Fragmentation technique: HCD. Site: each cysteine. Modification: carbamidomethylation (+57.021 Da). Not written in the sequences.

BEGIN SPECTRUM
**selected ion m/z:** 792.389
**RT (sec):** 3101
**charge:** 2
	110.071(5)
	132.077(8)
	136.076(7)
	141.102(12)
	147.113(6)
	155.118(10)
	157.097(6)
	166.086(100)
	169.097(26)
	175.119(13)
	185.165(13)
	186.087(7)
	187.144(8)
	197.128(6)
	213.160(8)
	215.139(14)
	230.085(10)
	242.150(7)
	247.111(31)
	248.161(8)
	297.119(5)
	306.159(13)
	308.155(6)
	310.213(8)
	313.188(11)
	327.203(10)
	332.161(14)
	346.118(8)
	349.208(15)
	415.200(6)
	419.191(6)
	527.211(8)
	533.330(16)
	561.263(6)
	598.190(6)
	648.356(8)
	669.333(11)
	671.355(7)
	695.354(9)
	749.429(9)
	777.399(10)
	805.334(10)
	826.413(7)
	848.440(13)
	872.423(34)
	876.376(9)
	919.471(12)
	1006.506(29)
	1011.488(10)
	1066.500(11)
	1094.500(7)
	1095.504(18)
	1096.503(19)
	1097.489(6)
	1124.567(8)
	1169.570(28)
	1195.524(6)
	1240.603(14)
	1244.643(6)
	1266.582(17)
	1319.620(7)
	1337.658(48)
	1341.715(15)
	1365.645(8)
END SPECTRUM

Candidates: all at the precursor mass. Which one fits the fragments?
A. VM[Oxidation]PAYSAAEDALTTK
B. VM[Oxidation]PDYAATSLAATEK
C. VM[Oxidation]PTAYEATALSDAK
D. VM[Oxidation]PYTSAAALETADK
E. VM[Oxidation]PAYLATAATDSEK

Option A.

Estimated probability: 99%
Matched peaks:
147.113 y1+
248.161 y2+
349.208 y3+
533.330 y5+
648.356 y6+
777.399 y7+
848.440 y8+
919.471 y9+
1006.506 y10+
1169.570 y11+
1240.603 y12+
1337.658 y13+
669.333 y13++
247.111 b2+
415.200 b4+
332.161 int. PAY
419.191 int. PAYS
561.263 int. PAYSAA
136.076 Y immonium